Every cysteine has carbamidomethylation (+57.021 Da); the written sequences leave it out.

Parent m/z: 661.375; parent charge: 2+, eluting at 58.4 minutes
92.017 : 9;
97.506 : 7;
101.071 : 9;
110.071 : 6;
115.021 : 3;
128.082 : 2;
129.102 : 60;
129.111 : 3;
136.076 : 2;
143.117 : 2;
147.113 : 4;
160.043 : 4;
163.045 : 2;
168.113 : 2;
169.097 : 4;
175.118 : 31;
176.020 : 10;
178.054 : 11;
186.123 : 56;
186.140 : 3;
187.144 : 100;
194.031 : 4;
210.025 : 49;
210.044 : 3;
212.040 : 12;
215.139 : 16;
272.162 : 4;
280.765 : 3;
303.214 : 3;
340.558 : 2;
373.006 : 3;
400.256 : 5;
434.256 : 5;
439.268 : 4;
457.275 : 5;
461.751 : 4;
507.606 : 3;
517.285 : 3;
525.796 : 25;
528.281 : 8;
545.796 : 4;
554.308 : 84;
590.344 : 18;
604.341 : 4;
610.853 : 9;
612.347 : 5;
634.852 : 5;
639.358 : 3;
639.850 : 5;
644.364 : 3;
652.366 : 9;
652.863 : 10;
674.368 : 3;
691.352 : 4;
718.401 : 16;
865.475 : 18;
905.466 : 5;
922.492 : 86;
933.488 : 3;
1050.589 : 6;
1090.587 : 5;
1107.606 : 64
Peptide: TIGKGFQGVMKR
Certainty: high, 99%
Mods: none
Molecular formula: C58H100N18O15S
Intensity explained: 71%
Observed mass: 1320.735 Da
Peaks accounted for:
175.118	y1
303.214	y2
434.256	y3
590.344	y5
718.401	y6
865.475	y7
922.492	y8
461.751	y8++
1050.589	y9
525.796	y9++
1107.606	y10
554.308	y10++
610.853	y11++
215.139	b2
272.162	b3
400.256	b4
457.275	b5
604.341	b6
905.466	y8-NH3
517.285	y9-NH3++
1090.587	y10-NH3
545.796	y10-NH3++
439.268	b5-H2O
187.144	a2
652.366	precursor-H2O++
652.863	precursor-NH3++
186.123	int(GK)
101.071	imm. Q

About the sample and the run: The study covers Homo sapiens and Mus musculus. The proteins underwent trypsin digestion. Acquisition was done on Q Exactive.